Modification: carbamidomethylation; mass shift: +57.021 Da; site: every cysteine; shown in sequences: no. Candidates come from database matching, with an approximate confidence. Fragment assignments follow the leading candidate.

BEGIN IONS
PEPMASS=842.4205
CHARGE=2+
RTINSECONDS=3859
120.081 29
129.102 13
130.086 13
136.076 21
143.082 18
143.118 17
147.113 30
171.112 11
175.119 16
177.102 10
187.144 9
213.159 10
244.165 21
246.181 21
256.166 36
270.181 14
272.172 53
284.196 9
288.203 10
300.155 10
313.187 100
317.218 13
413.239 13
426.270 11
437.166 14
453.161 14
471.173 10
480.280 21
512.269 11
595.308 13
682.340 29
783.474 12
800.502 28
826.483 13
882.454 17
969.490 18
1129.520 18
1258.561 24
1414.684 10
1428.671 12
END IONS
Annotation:
- y1-H2O, 129.102
- y1-NH3, 130.086
- immonium Y, 136.076
- b1, 143.082
- internal IG-CO, 143.118
- y1, 147.113
- internal IG, 171.112
- y2, 246.181
- b2, 256.166
- internal IGI, 284.196
- internal GIE, 300.155
- b3, 313.187
- y3, 317.218
- internal IGIE, 413.239
- b4, 426.270
- internal SDYA, 437.166
- y4, 480.280
- y5, 595.308
- y6, 682.340
- y8, 882.454
- y9, 969.490
- y10, 1129.520
- y11, 1258.561
- y13, 1428.671
Rank 1: (+43.01)-VIGIECSSISDYAVK - 0.99
Theoretical neutral mass: 1682.8185 Da
Intensity explained: 65%
Cleavages seen: 13 of 14
Order taken from the database: S8-I9

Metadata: The specimen is from Homo sapiens. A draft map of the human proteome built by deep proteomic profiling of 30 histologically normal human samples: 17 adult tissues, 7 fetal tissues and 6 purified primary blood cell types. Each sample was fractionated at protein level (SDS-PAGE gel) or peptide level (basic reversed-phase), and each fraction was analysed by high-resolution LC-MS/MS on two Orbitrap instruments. Proteins were subjected to digestion with trypsin. For these spectra the fragmentation method was HCD.